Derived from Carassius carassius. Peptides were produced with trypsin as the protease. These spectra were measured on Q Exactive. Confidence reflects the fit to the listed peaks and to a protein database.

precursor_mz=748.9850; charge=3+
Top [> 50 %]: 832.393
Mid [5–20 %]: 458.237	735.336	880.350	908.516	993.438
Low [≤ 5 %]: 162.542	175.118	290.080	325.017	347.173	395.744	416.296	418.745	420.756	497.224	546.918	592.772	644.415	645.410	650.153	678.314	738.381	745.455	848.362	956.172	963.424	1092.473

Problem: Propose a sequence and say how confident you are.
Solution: VARS(+79.97)QEELC(+57.02)EMPGGYPGER
Probability correct: 0.99

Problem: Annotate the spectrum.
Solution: y1 +R at 175.118 | y4 +PGE at 458.237 | y6 +GY at 678.314 | y7 +G at 735.336 | y8 +P at 832.393 | y9 +M at 963.424 | y10 +E at 1092.473 | b7 at 880.350 | b8 +L at 993.438 | b8++ at 497.224 | b10-H3PO4++ at 592.772 | int(C(+57.02)E) at 290.080

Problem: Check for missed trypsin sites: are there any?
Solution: Yes: after R3 (1 in all).